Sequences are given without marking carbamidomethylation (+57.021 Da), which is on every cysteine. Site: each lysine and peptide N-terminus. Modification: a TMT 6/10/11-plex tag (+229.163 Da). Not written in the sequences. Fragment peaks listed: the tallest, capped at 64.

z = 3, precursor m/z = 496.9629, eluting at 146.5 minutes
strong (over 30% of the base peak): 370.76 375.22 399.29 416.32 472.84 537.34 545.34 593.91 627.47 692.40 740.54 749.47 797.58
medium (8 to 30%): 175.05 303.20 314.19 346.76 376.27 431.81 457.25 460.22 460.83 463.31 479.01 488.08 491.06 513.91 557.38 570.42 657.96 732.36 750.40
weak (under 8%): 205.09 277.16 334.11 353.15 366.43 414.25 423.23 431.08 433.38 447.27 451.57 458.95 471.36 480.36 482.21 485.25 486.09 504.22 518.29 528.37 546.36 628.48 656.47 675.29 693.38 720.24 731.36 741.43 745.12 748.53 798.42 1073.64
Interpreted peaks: 175.05 = y_1 +R, 303.20 = y_2 +Q, 416.32 = y_3 +L, 545.34 = y_4 +E, 692.40 = y_5 +F, 346.76 = y_5^2+, 749.47 = y_6 +G, 375.22 = y_6^2+, 431.81 = y_7^2+ +L, 460.22 = y_8^2+ +G, 414.25 = b_2 +AI, 471.36 = b_3 +G, 570.42 = b_4 +V, 627.47 = b_5 +G, 740.54 = b_6 +L, 370.76 = b_6^2+, 797.58 = b_7 +G, 399.29 = b_7^2+, 472.84 = b_8^2+ +F, 1073.64 = b_9 +E, 537.34 = b_9^2+, 593.91 = b_10^2+ +L, 657.96 = b_11^2+ +Q, 732.36 = y_6-NH3, 491.06 = precursor-H2O^3+, 546.36 = y_4 isotope, 628.48 = b_5 isotope, 693.38 = y_5 isotope, 741.43 = b_6 isotope, 750.40 = y_6 isotope, 798.42 = b_7 isotope
Suggested sequence: AIGVGLGFELQR
ID confidence: 0.99
Mods: only the fixed ones; Molecular formula: C65[13C]4H114N17[15N]O18; Precursor error: +0.4 ppm; Bond coverage: 10 of 11; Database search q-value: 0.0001; From protein: L-aminoadipate-semialdehyde dehydrogenase-phosphopantetheinyl transferase (AASDHPPT, Q9NRN7); Neutral mass: 1487.867 Da

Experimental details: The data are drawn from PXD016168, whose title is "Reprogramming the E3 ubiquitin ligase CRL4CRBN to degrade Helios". The sample analysed here came from Homo sapiens. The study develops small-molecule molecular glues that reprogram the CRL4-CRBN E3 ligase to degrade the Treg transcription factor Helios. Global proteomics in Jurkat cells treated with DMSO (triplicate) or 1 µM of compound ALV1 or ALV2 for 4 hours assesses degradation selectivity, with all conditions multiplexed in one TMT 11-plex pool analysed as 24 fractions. Protease for the digest: trypsin. Recorded with CID fragmentation (instrument: Orbitrap Fusion Lumos). Fragment masses are of low resolution, good to about 0.5 m/z.